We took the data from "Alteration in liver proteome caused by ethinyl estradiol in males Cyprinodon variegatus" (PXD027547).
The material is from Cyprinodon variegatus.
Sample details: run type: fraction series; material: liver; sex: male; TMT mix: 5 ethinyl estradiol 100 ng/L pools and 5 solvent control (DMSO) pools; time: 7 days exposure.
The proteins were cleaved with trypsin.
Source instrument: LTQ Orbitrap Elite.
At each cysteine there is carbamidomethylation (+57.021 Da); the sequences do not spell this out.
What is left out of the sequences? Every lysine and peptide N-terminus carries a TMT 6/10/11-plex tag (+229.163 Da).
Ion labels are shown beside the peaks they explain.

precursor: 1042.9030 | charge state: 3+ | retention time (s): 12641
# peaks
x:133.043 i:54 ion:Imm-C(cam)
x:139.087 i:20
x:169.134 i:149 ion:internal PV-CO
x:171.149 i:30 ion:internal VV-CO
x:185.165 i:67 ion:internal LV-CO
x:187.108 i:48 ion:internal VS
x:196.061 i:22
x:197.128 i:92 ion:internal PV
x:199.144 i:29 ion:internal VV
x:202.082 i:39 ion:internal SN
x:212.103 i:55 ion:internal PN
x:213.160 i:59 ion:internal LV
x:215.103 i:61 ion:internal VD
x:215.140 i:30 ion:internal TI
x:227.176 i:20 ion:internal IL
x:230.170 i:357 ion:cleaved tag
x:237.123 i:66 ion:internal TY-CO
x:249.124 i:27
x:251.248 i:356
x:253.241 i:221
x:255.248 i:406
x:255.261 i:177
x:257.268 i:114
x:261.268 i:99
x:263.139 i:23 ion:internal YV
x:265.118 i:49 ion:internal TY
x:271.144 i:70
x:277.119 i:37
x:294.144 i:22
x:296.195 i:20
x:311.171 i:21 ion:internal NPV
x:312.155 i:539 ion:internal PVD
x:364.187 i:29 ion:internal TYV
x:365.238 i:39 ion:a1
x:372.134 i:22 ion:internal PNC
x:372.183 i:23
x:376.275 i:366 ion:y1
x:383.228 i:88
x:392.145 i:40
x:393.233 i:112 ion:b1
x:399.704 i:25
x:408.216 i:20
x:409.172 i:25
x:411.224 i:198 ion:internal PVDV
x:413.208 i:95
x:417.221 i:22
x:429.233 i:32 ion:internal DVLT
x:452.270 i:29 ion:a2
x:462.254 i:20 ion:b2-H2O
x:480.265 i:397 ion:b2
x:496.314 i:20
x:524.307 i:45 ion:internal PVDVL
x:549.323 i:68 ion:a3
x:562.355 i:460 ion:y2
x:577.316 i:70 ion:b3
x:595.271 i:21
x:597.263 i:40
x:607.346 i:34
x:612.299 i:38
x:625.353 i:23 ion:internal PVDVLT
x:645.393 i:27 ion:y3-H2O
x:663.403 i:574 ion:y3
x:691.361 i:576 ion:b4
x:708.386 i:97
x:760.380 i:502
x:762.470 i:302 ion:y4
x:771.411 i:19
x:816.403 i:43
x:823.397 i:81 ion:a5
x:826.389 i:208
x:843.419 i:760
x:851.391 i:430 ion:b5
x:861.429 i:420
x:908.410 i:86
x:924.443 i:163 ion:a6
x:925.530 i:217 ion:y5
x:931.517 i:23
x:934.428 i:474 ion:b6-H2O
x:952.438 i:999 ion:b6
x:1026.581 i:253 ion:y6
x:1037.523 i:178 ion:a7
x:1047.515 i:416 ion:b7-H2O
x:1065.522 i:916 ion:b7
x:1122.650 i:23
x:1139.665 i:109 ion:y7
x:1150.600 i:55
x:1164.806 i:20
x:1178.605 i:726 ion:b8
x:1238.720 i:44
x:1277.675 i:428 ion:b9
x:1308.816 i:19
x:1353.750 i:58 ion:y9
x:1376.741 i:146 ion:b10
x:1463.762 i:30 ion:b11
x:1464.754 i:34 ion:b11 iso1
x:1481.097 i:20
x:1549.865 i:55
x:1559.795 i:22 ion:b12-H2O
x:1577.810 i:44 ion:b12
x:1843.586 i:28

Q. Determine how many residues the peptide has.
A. Number of residues: 23.

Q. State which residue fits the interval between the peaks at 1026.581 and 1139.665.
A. Delta = 113.084; match: leucine or isoleucine (L/I) (residue mass 113.084).

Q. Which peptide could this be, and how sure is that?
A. YSPNCTILVVSNPVDVLTYVTWK, confident

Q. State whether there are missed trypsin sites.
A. No site was missed.

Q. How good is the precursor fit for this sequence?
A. A theoretical m/z of 1042.9032 puts the error at -0.2 ppm.

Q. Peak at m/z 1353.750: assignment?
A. The peak at m/z 1353.750 is y9: the last 9 residues (DVLTYVTWK), charge 1+.

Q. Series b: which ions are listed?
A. b1, b2, b3, b4, b5, b6, b7, b8, b9, b10, b11 and b12.